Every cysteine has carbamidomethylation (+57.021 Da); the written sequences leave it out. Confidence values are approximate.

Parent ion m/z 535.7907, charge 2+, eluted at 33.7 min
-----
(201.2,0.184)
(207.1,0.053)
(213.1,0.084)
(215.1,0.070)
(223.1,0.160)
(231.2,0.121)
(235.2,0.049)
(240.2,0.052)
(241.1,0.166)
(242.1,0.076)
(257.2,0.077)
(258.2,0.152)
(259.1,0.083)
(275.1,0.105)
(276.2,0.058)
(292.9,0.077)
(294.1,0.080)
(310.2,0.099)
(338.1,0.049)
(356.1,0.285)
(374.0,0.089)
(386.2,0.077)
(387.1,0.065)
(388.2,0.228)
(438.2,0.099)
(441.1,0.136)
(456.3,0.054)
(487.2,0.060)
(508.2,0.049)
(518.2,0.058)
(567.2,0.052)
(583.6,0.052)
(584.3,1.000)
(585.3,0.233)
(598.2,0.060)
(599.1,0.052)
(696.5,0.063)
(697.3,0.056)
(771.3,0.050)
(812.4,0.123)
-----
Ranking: {"EEDIPVLQK": 0.99}
PTMs: none | Elemental formula: C47H79N11O17 | Theoretical neutral mass: 1069.5655 Da | Precursor neutral mass: 1069.567 Da | Order not shown by the fragments: P5-V6, Q8-K9
Fragment ions: {"y5": 584.3, "b3-H2O": 356.1, "y5 isotope": 585.3, "y3": 388.2, "b2-H2O": 241.1, "y2-NH3": 258.2, "y7": 812.4, "a2": 231.2, "y2": 275.1, "b3": 374.0, "y2-H2O": 257.2}

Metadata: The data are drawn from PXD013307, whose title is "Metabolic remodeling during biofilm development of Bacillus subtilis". Species sampled: Bacillus subtilis subsp. subtilis NCIB 3610 = ATCC 6051 = DSM 10. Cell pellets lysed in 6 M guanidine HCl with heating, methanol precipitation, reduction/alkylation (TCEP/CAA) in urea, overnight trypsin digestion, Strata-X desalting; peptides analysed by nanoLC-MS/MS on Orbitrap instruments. Proteolysis was carried out with trypsin. Fragmentation = HCD. Expect fragment mass errors of up to 0.5 m/z.